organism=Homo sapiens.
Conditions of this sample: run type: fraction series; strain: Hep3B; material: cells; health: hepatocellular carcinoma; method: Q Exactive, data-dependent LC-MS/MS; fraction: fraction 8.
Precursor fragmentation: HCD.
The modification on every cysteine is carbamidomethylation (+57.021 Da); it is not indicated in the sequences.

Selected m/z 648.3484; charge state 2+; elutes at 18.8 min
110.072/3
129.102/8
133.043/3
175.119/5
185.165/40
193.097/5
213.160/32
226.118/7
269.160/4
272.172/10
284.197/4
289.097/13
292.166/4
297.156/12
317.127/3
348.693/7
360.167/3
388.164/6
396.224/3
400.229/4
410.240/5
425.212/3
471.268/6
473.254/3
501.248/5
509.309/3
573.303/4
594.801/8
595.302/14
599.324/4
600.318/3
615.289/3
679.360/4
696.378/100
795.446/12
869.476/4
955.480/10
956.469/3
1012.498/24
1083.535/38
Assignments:
| m/z | ion |
|---|---|
| 175.12 | y1 |
| 272.17 | y2 |
| 400.23 | y3 |
| 471.27 | y4 |
| 599.32 | y5 |
| 696.38 | y6 |
| 348.69 | y6(2+) |
| 795.45 | y7 |
| 955.48 | y8 |
| 1012.50 | y9 |
| 1083.54 | y10 |
| 213.16 | b2 |
| 284.20 | b3 |
| 501.25 | b5 |
| 600.32 | b6 |
| 679.36 | b7-H2O |
| 185.17 | a2 |
| 473.25 | a5 |
| 226.12 | internal-PQ |
| 289.10 | internal-AGC |
| 297.16 | internal-PQA |
| 317.13 | internal-GCV |
| 388.16 | internal-AGCV |
| 396.22 | internal-VPQA |
| 425.21 | internal-PQAQ |
| 133.04 | imm(C(cam)) |
Ranking:
- VLAGCVPQAQPR (firm, 99%)
Elemental formula: C55H94N18O16S
Precursor error: +0.5 ppm
Cleavages seen: 10 of 11
Protein match: Threonylcarbamoyladenosine tRNA methylthiotransferase (CDKAL1, Q5VV42)
Measured neutral mass: 1294.682 Da